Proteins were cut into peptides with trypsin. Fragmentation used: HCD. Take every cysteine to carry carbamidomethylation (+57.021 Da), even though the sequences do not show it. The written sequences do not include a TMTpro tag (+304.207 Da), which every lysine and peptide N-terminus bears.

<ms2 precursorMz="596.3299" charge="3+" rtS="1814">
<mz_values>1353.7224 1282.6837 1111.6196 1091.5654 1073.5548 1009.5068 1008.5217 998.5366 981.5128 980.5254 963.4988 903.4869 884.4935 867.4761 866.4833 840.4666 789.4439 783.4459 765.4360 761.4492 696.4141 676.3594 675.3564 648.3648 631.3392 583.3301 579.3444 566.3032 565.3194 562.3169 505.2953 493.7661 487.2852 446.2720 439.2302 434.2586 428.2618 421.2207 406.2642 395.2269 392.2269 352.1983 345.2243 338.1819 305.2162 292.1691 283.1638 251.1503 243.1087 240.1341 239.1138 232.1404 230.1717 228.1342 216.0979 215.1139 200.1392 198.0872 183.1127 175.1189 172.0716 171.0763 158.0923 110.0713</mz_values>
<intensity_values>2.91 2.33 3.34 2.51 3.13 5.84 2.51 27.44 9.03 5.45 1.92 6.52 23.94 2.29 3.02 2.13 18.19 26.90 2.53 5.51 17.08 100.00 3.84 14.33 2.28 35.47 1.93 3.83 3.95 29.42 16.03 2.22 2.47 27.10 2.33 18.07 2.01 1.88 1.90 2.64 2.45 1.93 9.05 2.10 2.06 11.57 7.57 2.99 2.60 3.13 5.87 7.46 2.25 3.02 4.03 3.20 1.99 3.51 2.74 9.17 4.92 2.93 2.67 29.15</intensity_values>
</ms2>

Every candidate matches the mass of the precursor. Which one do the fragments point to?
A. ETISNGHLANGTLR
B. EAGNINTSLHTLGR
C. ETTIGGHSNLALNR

B, that is, EAGNINTSLHTLGR. b and y ion matches: 4 for A, 21 for B and 4 for C.

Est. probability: 99%
Matched peaks:
110.0713	immonium H
158.0923	y1-NH3
172.0716	internal GN
175.1189	y1
198.0872	internal NT-H2O
200.1392	internal NI-CO
215.1139	y2-NH3
216.0979	internal NT
228.1342	internal NI
232.1404	y2
239.1138	internal HT
243.1087	internal AGN
251.1503	internal LH
283.1638	y5-H2O²⁺
292.1691	y5²⁺
305.2162	whole tag
338.1819	internal SLH
345.2243	y3
352.1983	internal LHT
392.2269	y7²⁺
406.2642	a1
428.2618	y4-H2O
434.2586	b1
439.2302	internal TSLH
446.2720	y4
487.2852	b2-H2O
505.2953	b2
562.3169	b3
565.3194	y5-H2O
566.3032	y5-NH3
583.3301	y5
648.3648	a4
676.3594	b4
696.4141	y6
761.4492	a5
765.4360	y7-H2O
783.4459	y7
789.4439	b5
866.4833	y8-H2O
867.4761	y8-NH3
884.4935	y8
903.4869	b6
980.5254	y9-H2O
981.5128	y9-NH3
998.5366	y9
1073.5548	b8-H2O
1091.5654	b8
1111.6196	y10
1282.6837	y12
1353.7224	y13